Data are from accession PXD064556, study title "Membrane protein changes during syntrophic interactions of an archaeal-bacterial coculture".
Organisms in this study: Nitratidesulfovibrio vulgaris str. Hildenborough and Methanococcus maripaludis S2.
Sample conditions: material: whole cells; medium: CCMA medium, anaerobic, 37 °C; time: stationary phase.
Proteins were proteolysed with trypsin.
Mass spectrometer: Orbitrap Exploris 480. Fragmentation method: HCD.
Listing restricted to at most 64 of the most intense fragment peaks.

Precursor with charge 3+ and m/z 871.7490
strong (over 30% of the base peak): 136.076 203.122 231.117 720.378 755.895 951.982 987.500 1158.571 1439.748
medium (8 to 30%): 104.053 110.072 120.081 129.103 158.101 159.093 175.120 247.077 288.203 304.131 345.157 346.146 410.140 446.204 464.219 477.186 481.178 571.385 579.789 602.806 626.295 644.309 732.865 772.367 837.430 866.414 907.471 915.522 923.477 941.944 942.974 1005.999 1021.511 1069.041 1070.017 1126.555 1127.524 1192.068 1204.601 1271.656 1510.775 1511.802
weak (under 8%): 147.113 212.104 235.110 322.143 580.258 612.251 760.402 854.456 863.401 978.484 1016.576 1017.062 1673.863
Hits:
  MVMDYAGTAYAPALHNFNELTQR, probability 0.99
Modifications: none; Error: +3.8 ppm; Matched intensity: 73%; Bond coverage: 15 of 22; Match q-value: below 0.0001; Protein: glycogen phosphorylase (DVU_2349, Q729K1); Residues: 701-723; Organism: Nitratidesulfovibrio vulgaris
Ion assignments: 175.120 y1 +R | 760.402 y6 | 907.471 y7 +F | 1021.511 y8 +N | 1158.571 y9 +H | 579.789 y9^2+ | 1271.656 y10 +L | 1439.748 y12 +PA | 720.378 y12^2+ | 1510.775 y13 +A | 755.895 y13^2+ | 1673.863 y14 +Y | 837.430 y14^2+ | 923.477 y16^2+ +TA | 951.982 y17^2+ +G | 987.500 y18^2+ +A | 1069.041 y19^2+ +Y | 1126.555 y20^2+ +D | 1192.068 y21^2+ +M | 231.117 b2 +MV | 477.186 b4 +MD | 942.974 y17-H2O^2+ | 203.122 a2 | 235.110 internal YA | 247.077 internal MD | 346.146 internal VMD | 410.140 internal MDY | 481.178 internal MDYA | 104.053 imm(M) | 110.072 imm(H) | 120.081 imm(F) | 136.076 imm(Y)